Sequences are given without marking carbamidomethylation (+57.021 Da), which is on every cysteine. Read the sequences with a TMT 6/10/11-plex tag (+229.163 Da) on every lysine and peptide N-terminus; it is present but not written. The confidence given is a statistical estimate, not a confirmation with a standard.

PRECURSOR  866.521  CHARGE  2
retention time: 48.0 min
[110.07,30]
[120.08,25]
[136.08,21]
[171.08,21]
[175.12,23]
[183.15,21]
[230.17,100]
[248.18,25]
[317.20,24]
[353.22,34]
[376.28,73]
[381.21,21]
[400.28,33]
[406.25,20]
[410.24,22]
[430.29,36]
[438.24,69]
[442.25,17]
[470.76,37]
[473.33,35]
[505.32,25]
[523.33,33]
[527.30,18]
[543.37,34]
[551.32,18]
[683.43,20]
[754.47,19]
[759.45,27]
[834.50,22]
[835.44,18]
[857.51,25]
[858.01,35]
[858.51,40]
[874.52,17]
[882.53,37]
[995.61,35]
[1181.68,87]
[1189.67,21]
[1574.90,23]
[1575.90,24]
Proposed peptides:
  SLLSEVQQLEK, 0.99
Modified residues: only the fixed ones | Explained intensity: 36% | Backbone bonds with an ion: 7 of 10 | Species: Rattus norvegicus | Observed mass: 1731.027 Da
Matched peaks:
[110.07,30] [n/a]
[120.08,25] [n/a]
[136.08,21] [n/a]
[171.08,21] [n/a]
[175.12,23] [n/a]
[183.15,21] [n/a]
[230.17,100] [whole tag]
[248.18,25] [n/a]
[317.20,24] [b1]
[353.22,34] [n/a]
[376.28,73] [y1]
[381.21,21] [n/a]
[400.28,33] [n/a]
[406.25,20] [n/a]
[410.24,22] [n/a]
[430.29,36] [b2]
[438.24,69] [n/a]
[442.25,17] [n/a]
[470.76,37] [n/a]
[473.33,35] [n/a]
[505.32,25] [y2]
[523.33,33] [n/a]
[527.30,18] [n/a]
[543.37,34] [b3]
[551.32,18] [n/a]
[683.43,20] [n/a]
[754.47,19] [n/a]
[759.45,27] [b5]
[834.50,22] [n/a]
[835.44,18] [n/a]
[857.51,25] [precursor-H2O++]
[858.01,35] [precursor-NH3++]
[858.51,40] [b6]
[874.52,17] [y5]
[882.53,37] [n/a]
[995.61,35] [n/a]
[1181.68,87] [n/a]
[1189.67,21] [y8]
[1574.90,23] [n/a]
[1575.90,24] [n/a]

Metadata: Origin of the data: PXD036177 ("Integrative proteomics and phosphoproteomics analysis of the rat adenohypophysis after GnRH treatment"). The sample comes from Rattus norvegicus. Sample details: material: adenohypophysis; multiplexed conditions: negative control and GnRH (gonadorelin) treated. Enzymatic digestion was performed using trypsin. Acquisition: HCD on Q Exactive HF.